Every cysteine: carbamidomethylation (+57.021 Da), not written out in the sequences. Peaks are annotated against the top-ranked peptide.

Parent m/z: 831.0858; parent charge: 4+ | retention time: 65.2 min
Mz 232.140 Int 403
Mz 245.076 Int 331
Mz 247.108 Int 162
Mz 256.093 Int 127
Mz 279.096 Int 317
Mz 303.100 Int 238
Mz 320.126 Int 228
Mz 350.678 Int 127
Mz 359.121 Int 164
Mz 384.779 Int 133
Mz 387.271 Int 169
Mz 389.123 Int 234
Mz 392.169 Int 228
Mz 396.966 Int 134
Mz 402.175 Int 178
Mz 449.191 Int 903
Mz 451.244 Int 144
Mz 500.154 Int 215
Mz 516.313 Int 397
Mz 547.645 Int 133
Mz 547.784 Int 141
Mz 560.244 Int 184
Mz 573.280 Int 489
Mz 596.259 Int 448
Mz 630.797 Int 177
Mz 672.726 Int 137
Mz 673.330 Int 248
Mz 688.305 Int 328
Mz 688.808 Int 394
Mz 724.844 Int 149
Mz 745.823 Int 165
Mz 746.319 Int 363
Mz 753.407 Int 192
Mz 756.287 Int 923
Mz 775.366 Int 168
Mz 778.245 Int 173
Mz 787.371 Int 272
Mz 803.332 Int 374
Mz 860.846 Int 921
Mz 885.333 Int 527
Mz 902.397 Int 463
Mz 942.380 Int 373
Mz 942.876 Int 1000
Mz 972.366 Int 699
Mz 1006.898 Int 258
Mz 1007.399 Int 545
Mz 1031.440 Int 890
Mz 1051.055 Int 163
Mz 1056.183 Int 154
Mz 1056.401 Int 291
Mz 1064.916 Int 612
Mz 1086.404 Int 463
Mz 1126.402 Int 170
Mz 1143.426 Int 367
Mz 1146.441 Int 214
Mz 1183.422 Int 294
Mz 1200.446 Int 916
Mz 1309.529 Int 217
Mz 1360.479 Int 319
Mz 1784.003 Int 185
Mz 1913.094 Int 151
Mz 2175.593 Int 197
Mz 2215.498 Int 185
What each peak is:
387.271  y3
516.313  y4
451.244  y7²⁺
573.280  y9²⁺
630.797  y10²⁺
688.305  y11²⁺
745.823  y12²⁺
803.332  y13²⁺
860.846  y14²⁺
942.380  y15²⁺
1006.898  y16²⁺
402.175  b3
560.244  b5
673.330  b6
787.371  b7
902.397  b8
1031.440  b9
1309.529  b11
247.108  b2-H2O
359.121  int(NDE)
688.808  y11²⁺ 13C
1007.399  y16²⁺ 13C
Ranking:
#1 TYHGTLNDEYDEYDDDDDEDRNDEVIR	99%
Monoisotopic mass: 3320.3138 Da
Precursor mass error: +0.1 ppm
Backbone bonds with an ion: 17 of 26
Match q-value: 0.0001
Protein match: Envoplakin-like (LOC115575925, A0A671TZM8)
Protein positions: 501-527
Species: Sparus aurata
Measured neutral mass: 3320.314 Da
Residues the ladder does not order: T1-H3, G4-T5, Y10-D11, E19-D20, R21-D23, V25-R27

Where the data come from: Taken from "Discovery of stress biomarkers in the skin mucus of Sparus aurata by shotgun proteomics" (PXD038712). Sample origin: Sparus aurata. Conditions of this sample: material: skin mucus; treatment: hypoxia. The peptides come from proteins digested with trypsin. Which instrument? Q Exactive.